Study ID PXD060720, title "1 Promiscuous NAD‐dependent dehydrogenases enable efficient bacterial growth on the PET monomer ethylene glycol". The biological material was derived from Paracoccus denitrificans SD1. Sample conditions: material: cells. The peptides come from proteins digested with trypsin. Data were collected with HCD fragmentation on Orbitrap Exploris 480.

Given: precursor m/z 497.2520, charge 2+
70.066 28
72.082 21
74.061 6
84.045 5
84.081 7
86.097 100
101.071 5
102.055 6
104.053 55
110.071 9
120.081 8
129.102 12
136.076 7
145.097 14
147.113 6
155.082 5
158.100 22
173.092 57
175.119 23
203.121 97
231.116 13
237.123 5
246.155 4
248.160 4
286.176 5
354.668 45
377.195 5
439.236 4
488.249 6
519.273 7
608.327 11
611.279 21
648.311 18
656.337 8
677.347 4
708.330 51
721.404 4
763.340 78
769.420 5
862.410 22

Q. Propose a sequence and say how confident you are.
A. TALPDGTYR 99%

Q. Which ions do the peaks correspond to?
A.
- 70.07: imm P
- 74.06: a1
- 86.10: imm L/I
- 136.08: imm Y
- 145.10: a2
- 155.08: b2-H2O
- 173.09: b2
- 175.12: y1
- 286.18: b3
- 354.67: y6++
- 488.25: precursor-H2O++
- 611.28: y5
- 708.33: y6
Another precursor seems to contribute: MVDENMVR [z=2] - b2 231.12, y4 519.27, y5 648.31, y6 763.34, y7 862.41